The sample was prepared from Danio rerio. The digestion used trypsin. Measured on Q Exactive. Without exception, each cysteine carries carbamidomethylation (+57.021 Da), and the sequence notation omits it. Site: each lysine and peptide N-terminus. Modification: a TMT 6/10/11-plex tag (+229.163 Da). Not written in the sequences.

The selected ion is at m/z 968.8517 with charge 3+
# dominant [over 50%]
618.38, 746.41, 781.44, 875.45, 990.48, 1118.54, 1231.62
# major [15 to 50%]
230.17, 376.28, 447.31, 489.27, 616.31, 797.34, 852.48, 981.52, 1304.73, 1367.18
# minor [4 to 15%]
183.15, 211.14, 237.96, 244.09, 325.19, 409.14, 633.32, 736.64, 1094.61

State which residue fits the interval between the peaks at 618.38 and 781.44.
The gap equals 163.06 and corresponds to tyrosine (Y), which has a residue mass of 163.06.

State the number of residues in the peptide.
Its length is 23 residues.

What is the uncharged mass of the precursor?
2903.533 Da [(m/z − 1.00728) × 3].

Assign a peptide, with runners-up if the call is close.
MQGSLEDQIIAANPLLEAYGNAK 0.99

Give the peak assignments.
{"1118.54": "b8", "781.44": "y5", "990.48": "b7", "618.38": "y4", "875.45": "b6", "746.41": "b5", "1231.62": "b9", "852.48": "y6", "1304.73": "y10", "230.17": "whole tag", "376.28": "y1", "981.52": "y7", "489.27": "b2", "447.31": "y2", "1094.61": "y8", "183.15": "int PL-CO", "633.32": "b4", "244.09": "int DQ", "325.19": "int NPL", "211.14": "int PL"}

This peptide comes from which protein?
Myosin heavy chain, fast skeletal muscle (zgc:66156, A0AB32TF38), residues 214 to 236; number of other genes with the same peptide: 9.

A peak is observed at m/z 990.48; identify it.
At m/z 990.48: b7, corresponding to the first 7 residues (MQGSLED), charge 1+.

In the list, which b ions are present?
b2, b4, b5, b6, b7, b8 and b9.